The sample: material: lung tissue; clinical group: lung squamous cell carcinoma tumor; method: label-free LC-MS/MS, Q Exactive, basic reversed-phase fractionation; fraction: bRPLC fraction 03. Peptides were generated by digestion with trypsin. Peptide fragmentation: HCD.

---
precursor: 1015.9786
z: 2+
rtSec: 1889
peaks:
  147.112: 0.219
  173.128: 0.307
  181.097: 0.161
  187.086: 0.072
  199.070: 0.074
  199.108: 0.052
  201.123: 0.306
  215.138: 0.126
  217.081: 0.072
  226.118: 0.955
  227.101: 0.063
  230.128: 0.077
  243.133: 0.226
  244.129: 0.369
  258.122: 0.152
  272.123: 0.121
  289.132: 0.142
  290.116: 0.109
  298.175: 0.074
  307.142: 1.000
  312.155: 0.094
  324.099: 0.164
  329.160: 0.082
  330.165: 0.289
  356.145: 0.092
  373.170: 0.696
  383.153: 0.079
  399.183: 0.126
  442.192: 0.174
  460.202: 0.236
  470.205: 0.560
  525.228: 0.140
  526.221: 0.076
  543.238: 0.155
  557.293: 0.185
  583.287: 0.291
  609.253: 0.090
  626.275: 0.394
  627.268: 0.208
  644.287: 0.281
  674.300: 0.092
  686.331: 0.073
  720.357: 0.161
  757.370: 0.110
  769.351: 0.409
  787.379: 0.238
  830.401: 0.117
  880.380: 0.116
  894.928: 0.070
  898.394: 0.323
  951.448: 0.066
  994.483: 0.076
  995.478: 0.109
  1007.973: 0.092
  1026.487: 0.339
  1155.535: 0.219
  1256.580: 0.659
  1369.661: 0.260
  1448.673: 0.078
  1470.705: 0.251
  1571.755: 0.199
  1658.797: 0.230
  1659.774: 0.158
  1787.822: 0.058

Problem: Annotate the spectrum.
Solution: 307.14 [y2], 226.12 [b2-H2O], 373.17 [b3], 1256.58 [y10], 470.21 [y3], 769.35 [y6], 244.13 [b2], 1026.49 [y8], 898.39 [y7], 583.29 [y4], 330.17 [int. LES], 644.29 [b6-H2O], 1369.66 [y11], 1470.71 [y12], 460.20 [b4], 1658.80 [y14], 243.13 [int. LE], 1155.54 [y9], 147.11 [y1], 1571.76 [y13], 442.19 [b4-H2O], 324.10 [int. YC(cam)], 543.24 [b5-H2O], 289.13 [y2-H2O], 215.14 [int. TL], 880.38 [y7-H2O], 757.37 [b7-H2O], 290.12 [y2-NH3], 312.16 [int. LES-H2O], 1448.67 [b13], 199.07 [int. ES-H2O], 217.08 [int. ES], 1787.82 [y15]

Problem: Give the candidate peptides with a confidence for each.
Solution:
* (carb)-SLESTTLTEKEGEIYC(cam)K - confident

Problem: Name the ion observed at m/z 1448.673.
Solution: Identity of m/z 1448.673: b13 - the first 13 residues (SLESTTLTEKEGE), charge 1+.